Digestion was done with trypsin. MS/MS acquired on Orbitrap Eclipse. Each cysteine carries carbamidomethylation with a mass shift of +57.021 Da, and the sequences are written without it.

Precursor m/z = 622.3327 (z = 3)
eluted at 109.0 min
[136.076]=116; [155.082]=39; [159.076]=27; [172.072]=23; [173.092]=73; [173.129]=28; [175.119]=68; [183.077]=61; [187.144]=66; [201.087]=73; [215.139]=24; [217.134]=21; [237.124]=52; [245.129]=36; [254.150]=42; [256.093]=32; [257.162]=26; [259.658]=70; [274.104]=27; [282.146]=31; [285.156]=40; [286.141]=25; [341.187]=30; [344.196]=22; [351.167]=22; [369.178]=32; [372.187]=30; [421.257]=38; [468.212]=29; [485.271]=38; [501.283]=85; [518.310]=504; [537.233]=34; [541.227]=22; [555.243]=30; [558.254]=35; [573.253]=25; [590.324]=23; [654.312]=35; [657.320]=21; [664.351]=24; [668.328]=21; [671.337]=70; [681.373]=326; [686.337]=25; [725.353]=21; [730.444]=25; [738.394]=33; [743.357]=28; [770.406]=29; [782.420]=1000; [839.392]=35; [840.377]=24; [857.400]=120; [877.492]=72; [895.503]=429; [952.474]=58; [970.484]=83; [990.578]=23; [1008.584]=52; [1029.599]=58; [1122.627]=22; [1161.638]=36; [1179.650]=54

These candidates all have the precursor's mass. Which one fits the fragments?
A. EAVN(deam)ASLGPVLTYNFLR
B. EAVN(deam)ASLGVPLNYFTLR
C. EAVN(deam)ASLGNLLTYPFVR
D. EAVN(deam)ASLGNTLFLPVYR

C
b and y ions matched to peaks: 8 for A, 8 for B, 18 for C and 10 for D.

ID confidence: probable
Annotated peaks: 175.119 y1 +R | 421.257 y3 +FV | 518.310 y4 +P | 259.658 y4 2+ | 681.373 y5 +Y | 341.187 y5 2+ | 782.420 y6 +T | 895.503 y7 +L | 1008.584 y8 +L | 1122.627 y9 +N | 1179.650 y10 +G | 590.324 y10 2+ | 201.087 b2 +EA | 573.253 b6 | 686.337 b7 +L | 743.357 b8 +G | 857.400 b9 +N | 970.484 b10 +L | 257.162 y2-NH3 | 501.283 y4-NH3 | 664.351 y5-NH3 | 877.492 y7-H2O | 990.578 y8-H2O | 1161.638 y10-H2O | 183.077 b2-H2O | 282.146 b3-H2O | 468.212 b5-H2O | 555.243 b6-H2O | 668.328 b7-H2O | 725.353 b8-H2O | 839.392 b9-H2O | 840.377 b9-NH3 | 952.474 b10-H2O | 173.092 a2 | 159.076 int AS | 172.072 int GN | 187.144 int LT-CO | 215.139 int LT | 217.134 int PF-CO | 245.129 int PF | 256.093 int N(deam)AS-H2O | 274.104 int N(deam)AS | 285.156 int LGN | 286.141 int AVN(deam) | 344.196 int PFV | 372.187 int SLGN | 136.076 imm(Y)